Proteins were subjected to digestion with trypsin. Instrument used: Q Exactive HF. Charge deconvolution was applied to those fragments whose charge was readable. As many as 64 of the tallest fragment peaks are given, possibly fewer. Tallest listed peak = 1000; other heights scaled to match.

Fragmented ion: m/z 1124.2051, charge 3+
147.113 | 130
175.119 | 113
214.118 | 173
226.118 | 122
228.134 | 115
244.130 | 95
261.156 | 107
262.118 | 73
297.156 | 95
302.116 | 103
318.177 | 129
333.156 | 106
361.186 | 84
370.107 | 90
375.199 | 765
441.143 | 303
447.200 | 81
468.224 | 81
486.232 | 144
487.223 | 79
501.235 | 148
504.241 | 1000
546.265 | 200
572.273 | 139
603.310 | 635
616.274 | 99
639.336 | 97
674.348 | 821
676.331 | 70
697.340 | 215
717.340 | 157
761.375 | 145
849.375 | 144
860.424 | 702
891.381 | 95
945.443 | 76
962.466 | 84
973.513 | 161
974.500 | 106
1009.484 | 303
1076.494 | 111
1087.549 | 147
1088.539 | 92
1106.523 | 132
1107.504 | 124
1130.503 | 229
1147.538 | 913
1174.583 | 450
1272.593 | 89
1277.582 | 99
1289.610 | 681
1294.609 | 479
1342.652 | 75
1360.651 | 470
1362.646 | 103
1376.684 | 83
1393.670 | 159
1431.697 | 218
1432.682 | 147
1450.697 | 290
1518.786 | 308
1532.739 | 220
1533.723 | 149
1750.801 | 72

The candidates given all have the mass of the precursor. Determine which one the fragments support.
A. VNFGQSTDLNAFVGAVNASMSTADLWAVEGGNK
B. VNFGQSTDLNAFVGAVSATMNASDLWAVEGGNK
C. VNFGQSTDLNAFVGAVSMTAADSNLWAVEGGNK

The answer is C, VNFGQSTDLNAFVGAVSMTAADSNLWAVEGGNK. Matched ions (b and y): 21 for A, 22 for B and 26 for C.

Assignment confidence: very high
Annotated peaks: y1 at 147.113 | b2 at 214.118 | int. LN at 228.134 | y2-NH3 at 244.130 | y2 at 261.156 | int. NF at 262.118 | y3 at 318.177 | int. FGQ at 333.156 | b3 at 361.186 | y4 at 375.199 | int. NFGQ at 447.200 | y5-H2O at 486.232 | y5 at 504.241 | b5 at 546.265 | y6 at 603.310 | b6-NH3 at 616.274 | y7 at 674.348 | b8 at 849.375 | y8 at 860.424 | b9-NH3 at 945.443 | b9 at 962.466 | y9 at 973.513 | b10 at 1076.494 | y10 at 1087.549 | b11-NH3 at 1130.503 | b11 at 1147.538 | y11 at 1174.583 | y12-NH3 at 1272.593 | b12-NH3 at 1277.582 | y12 at 1289.610 | b12 at 1294.609 | y13-H2O at 1342.652 | y13 at 1360.651 | b13 at 1393.670 | y14 at 1431.697 | b14-H2O at 1432.682 | b14 at 1450.697 | y15 at 1532.739 | y17 at 1750.801